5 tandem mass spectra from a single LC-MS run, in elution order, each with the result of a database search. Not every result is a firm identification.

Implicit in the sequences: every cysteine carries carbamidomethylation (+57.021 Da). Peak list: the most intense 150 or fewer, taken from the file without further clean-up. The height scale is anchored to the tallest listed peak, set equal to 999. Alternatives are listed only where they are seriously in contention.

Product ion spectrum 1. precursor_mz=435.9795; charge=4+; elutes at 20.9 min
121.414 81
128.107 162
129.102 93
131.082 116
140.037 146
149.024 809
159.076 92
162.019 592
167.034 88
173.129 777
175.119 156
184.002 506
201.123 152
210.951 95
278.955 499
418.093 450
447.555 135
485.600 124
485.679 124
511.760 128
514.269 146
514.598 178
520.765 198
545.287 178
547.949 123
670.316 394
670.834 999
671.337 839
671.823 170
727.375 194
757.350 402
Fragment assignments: y1 (175.119), y4 (545.287), y10++ (670.834), y10+++ (447.555), y11++ (727.375), y12+++ (514.269), y13+++ (547.949), b2 (201.123), b9++ (520.765), b9-H2O++ (511.760), a2 (173.129), y10++ M+1 (671.337)
Candidate sequences:
* VTSLGKDW[Oxidation]HRPCLR (prob. 65%)
* VTSLGKDWH[Oxidation]RPCLR (prob. 5%)
The fragments leave the site open.

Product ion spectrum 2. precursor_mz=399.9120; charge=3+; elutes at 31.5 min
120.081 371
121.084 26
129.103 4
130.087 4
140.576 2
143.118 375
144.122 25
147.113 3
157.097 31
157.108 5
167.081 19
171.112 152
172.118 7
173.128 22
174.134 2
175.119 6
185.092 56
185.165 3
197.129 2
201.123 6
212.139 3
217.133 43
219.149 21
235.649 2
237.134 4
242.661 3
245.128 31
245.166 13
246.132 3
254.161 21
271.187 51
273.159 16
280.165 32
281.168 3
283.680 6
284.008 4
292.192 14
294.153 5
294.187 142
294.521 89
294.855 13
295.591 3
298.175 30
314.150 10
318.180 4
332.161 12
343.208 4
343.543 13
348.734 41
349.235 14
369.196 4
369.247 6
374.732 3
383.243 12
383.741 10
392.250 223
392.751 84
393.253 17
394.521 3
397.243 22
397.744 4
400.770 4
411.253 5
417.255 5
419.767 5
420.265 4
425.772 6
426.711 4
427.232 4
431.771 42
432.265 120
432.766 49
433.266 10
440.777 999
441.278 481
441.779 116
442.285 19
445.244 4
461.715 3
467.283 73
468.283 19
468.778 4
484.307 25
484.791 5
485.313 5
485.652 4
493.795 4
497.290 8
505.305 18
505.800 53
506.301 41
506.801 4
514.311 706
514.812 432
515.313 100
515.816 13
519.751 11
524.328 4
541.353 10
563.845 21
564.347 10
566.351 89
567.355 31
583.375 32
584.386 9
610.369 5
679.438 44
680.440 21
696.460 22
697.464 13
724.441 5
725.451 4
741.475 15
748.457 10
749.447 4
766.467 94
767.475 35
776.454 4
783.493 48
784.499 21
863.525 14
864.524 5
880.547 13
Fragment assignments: y1 (175.119), y6 (783.493), y6++ (392.250), y7 (880.547), y7++ (440.777), y7+++ (294.187), y8++ (514.311), y8+++ (343.208), b2 (171.112), b3 (318.180), y1-H2O (157.108), y5-NH3 (610.369), y6-NH3 (766.467), y7-NH3 (863.525), y7-NH3++ (432.265), y8-NH3++ (505.800), a2 (143.118), internal FP-CO (217.133), internal FP (245.128), internal PR (254.161), imm(F) (120.081), imm(F) M+1 (121.084), a2 M+1 (144.122), b2 M+1 (172.118), internal FP M+1 (246.132), y7+++ M+1 (294.521), y7+++ M+2 (294.855), y6++ M+1 (392.751), y6++ M+2 (393.253), y7-NH3++ M+1 (432.766), y7-NH3++ M+2 (433.266), y7++ M+1 (441.278), y7++ M+2 (441.779), y7++ M+3 (442.285), y8-NH3++ M+1 (506.301), y8-NH3++ M+2 (506.801), y8++ M+1 (514.812), y8++ M+2 (515.313), y8++ M+3 (515.816), y6-NH3 M+1 (767.475), y6 M+1 (784.499), y7-NH3 M+1 (864.524)
Candidate sequences:
* GLFPRVKPQR (prob. 60%)

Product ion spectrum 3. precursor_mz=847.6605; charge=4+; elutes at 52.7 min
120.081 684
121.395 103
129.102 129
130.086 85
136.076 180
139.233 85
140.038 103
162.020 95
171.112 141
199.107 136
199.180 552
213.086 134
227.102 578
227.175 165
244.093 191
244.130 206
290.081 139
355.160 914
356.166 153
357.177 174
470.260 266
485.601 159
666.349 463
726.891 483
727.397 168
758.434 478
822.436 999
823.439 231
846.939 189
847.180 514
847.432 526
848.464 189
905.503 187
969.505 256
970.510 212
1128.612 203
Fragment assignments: y6 (666.349), y8 (822.436), y9 (969.505), b2 (227.175), b4 (470.260), y1-H2O (129.102), y1-NH3 (130.086), y8-CH4SO (758.434), y9-CH4SO (905.503), a2 (199.180), internal EP-CO (199.107), internal EP (227.102), internal NE (244.093), internal CE (290.081), internal PEQ (355.160), internal LNE (357.177), imm(F) (120.081), imm(Y) (136.076), internal PEQ M+1 (356.166), y8 M+1 (823.439), y9 M+1 (970.510)
Candidate sequences:
* ILNELAELKNEYDDLCEPEQFGVVM[Oxidation]SSVK as its M+2 isotope (prob. 60%)

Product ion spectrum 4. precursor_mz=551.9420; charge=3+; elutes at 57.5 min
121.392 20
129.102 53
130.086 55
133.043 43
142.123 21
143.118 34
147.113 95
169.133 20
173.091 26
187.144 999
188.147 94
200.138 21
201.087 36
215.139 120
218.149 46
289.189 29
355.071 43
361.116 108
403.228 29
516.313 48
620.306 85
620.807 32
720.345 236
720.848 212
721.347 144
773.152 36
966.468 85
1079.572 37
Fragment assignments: y1 (147.113), y2 (218.149), y3 (289.189), y4 (403.228), y5 (516.313), y10 (1079.572), y11++ (620.306), y13++ (720.345), b2 (215.139), y1-H2O (129.102), y1-NH3 (130.086), y2-H2O (200.138), a2 (187.144), internal AE-CO (173.091), internal AE (201.087), internal AEC (361.116), imm(C(cam)) (133.043), a2 M+1 (188.147), y11++ M+1 (620.807), y13++ M+1 (720.848), y13++ M+2 (721.347)
Candidate sequences:
* TIAECLADELINAAK and a sodium ion in place of a proton (+21.982 Da), position not fixed by the fragments (prob. 90%)
Taxon: Homo sapiens

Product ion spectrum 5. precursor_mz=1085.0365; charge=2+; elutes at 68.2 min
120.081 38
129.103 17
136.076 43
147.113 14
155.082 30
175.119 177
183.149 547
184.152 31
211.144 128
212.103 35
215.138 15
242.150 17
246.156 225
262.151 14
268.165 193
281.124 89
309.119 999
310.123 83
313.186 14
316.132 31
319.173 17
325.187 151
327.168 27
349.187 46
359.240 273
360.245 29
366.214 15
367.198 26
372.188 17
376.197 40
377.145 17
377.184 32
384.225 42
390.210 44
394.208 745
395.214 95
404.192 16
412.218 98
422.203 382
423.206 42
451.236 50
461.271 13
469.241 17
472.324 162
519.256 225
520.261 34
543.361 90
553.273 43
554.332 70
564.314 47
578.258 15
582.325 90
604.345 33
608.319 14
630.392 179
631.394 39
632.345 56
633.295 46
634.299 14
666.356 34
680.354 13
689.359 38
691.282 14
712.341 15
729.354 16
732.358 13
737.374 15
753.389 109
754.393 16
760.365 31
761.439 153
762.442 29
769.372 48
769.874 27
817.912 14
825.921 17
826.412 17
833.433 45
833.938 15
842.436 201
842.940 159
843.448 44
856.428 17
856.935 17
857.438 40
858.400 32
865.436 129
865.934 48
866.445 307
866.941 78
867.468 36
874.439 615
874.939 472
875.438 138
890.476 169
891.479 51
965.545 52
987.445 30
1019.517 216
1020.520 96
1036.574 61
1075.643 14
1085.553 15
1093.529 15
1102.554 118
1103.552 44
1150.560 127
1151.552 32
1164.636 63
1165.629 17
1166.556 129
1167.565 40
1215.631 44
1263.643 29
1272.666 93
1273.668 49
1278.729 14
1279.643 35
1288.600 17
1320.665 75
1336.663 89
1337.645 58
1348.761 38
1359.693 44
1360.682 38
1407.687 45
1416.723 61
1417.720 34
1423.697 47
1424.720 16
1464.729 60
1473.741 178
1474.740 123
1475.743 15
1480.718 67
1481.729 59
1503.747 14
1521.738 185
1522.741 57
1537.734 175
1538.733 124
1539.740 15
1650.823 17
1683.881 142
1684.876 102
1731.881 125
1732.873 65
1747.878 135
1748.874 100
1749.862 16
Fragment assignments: y1 (175.119), y2 (246.156), y3 (359.240), y4 (472.324), y5 (543.361), y6 (630.392), y7 (761.439), y8 (890.476), y9 (1019.517), y10 (1166.556), y11 (1279.643), y12 (1336.663), y13 (1423.697), y14 (1480.718), y15 (1537.734), y15++ (769.372), y16 (1650.823), y16++ (825.921), y17 (1747.878), y17++ (874.439), b4 (309.119), b5 (422.203), b6 (519.256), b7 (632.345), b8 (689.359), b13 (1150.560), y10-CH4SO (1102.554), y12-CH4SO (1272.666), y13-CH4SO (1359.693), y14-CH4SO (1416.723), y15-CH4SO (1473.741), y15-CH4SO++ (737.374), y15-H2O++ (760.365), y17-CH4SO (1683.881), y17-CH4SO++ (842.436), y17-H2O++ (865.436), b5-H2O (404.192), b9-NH3 (729.354), a4 (281.124), a5 (394.208), a7 (604.345), internal GP (155.082), internal PL-CO (183.149), internal PL (211.144), internal GPL (268.165), internal PLGG (325.187), internal PLGGS (412.218), internal PLGGSG (469.241), internal PL-CO M+1 (184.152), b4 M+1 (310.123), y3 M+1 (360.245), a5 M+1 (395.214), b5 M+1 (423.206), b6 M+1 (520.261), y6 M+1 (631.394), y7 M+1 (762.442), y15++ M+1 (769.874), y17-CH4SO++ M+1 (842.940), y17-CH4SO++ M+2 (843.448), y17-H2O++ M+1 (865.934), y17++ M+1 (874.939), y17++ M+2 (875.438), y8 M+1 (891.479), y9 M+1 (1020.520), y10-CH4SO M+1 (1103.552), y10 M+1 (1167.565), y12-CH4SO M+1 (1273.668), y14-CH4SO M+1 (1417.720), y15-CH4SO M+1 (1474.740), y15-CH4SO M+2 (1475.743), y14 M+1 (1481.729), y15 M+1 (1538.733), y15 M+2 (1539.740), y17-CH4SO M+1 (1684.876), y17 M+1 (1748.874)
Candidate sequences:
* GN[Ammonia-loss]GPLPLGGSGLM[Oxidation]EEMSALLAR (prob. 70%)

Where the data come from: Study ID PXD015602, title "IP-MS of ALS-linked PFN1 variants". The sample material stems from Homo sapiens. enzyme=trypsin. The spectra come from Q Exactive, and fragmentation was by HCD.